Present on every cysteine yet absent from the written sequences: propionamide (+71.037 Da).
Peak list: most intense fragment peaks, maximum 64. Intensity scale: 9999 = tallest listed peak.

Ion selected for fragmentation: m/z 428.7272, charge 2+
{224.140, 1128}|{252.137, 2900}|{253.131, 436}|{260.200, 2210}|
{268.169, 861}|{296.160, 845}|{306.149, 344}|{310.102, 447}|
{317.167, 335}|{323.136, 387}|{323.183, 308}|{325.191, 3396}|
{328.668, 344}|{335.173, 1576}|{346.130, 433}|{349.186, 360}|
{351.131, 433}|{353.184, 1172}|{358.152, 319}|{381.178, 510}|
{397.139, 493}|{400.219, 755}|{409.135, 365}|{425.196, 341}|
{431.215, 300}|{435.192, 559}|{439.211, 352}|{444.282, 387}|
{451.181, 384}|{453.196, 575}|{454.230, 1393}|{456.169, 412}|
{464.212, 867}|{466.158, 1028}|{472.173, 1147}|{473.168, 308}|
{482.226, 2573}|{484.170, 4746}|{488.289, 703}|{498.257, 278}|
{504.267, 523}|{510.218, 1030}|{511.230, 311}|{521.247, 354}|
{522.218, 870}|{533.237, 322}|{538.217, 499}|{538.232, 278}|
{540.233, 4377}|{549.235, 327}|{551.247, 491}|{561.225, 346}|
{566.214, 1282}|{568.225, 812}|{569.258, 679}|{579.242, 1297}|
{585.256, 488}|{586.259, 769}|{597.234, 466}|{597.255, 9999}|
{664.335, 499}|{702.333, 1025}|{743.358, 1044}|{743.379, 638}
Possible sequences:
- TPPGEDIK (favoured)
Precursor neutral mass: 855.440 Da
Identified fragments:
252.137	internal PPG
260.200	y2+
268.169	a3+
296.160	b3+
325.191	a4+
335.173	b4-H2O+
353.184	b4+
381.178	internal PPGE
454.230	a5+
464.212	b5-H2O+
482.226	b5+
504.267	y4+
569.258	a6+
579.242	b6-H2O+
597.255	b6+

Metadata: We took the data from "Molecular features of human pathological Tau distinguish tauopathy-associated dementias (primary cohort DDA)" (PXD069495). Organism(s): Homo sapiens. Sample conditions: material: cerebral cortex; clinical group: Alzheimer disease; extract: sarkosyl-insoluble fraction. Proteolysis was carried out with trypsin. These spectra were measured on timsTOF Pro.